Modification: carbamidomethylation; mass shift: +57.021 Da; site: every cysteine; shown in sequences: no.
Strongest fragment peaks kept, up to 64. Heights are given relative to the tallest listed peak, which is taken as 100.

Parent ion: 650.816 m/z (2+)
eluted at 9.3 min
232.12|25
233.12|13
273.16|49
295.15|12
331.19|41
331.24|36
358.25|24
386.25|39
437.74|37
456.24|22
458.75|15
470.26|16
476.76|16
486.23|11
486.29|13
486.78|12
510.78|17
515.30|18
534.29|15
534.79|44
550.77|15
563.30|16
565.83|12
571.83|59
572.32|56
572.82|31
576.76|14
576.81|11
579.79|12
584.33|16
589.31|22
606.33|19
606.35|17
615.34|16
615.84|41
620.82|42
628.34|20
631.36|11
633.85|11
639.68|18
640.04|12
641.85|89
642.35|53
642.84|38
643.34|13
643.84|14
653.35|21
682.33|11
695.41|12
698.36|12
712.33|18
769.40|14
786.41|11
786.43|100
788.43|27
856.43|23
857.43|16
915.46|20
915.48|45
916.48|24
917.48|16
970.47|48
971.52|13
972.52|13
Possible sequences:
1) ASNLEHGFNPSK: secure, 99%
PTMs: none
Molecular formula: C56H85N17O19
Calculated mass: 1299.6208 Da
Bond coverage: 7 of 11
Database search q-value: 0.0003
Protein match: Glutamine sensor PIB2 (PIB2, P53191)
Location: 365-376
Taxon: Saccharomyces cerevisiae
Fragment matches:
273.16 → b3
331.19 → y3
358.25 → a4
386.25 → b4
515.30 → b5
571.83 → y10 2+
615.34 → y11 2+
631.36 → y6-H2O
641.85 → parent-H2O 2+
769.40 → y7-NH3
786.43 → y7
856.43 → b8
857.43 → b8 M+1
915.48 → y8
916.48 → y8 M+1
970.47 → b9
971.52 → b9 M+1

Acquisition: Sample from Saccharomyces cerevisiae. Sample conditions: strain: BY4741; material: isolated vacuoles; genotype: vps35 deletion; time: stationary phase. Proteins were proteolysed with trypsin. Fragment m/z values are accurate only to about 0.5.